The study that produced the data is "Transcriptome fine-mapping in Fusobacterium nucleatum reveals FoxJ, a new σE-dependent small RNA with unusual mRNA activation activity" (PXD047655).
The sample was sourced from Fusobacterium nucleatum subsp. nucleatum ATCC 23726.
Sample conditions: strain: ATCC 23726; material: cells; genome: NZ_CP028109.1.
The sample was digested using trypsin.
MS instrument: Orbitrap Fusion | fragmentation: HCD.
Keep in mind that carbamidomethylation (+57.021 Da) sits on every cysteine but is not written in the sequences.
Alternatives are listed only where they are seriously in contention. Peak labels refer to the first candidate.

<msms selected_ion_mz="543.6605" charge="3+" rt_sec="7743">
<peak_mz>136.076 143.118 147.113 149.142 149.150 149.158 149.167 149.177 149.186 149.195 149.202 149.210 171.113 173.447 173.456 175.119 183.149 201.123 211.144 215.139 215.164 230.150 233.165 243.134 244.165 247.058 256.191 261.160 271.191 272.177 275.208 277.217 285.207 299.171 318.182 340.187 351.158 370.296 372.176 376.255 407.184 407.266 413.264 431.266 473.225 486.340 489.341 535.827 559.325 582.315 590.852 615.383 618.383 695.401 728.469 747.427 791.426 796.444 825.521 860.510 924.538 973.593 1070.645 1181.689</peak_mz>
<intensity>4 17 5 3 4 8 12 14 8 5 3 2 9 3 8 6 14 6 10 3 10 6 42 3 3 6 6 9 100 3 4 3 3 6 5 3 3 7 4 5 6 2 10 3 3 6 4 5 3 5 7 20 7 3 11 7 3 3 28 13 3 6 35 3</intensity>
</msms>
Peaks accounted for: 147.113 y1 | 233.165 a2 | 261.160 b2 | 275.208 y2 | 299.171 internal GIQ | 318.182 b3 | 372.176 internal LEE | 376.255 y3 | 431.266 b4 | 473.225 internal EELT | 489.341 y4 | 535.827 y9 2+ | 559.325 b5 | 582.315 internal PLLEE | 590.852 y10-H2O 2+ | 618.383 y5 | 695.401 internal PLLEEL | 747.427 y6 | 860.510 y7 | 973.593 y8 | 1070.645 y9 | 1181.689 y10-NH3
Sequence: FLGIQPLLEELTKK
Conf.: 99%
Competing matches: none found
Formula: C77H129N17O21
Calculated monoisotopic mass: 1627.9549 Da
Precursor error: +2.9 ppm
Matched intensity: 32%
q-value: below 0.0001
Protein: Methyltransferase domain-containing protein (HMPREF0397_1389, D5RDV4)
Protein's organism: Fusobacterium nucleatum
Observed mass: 1627.960 Da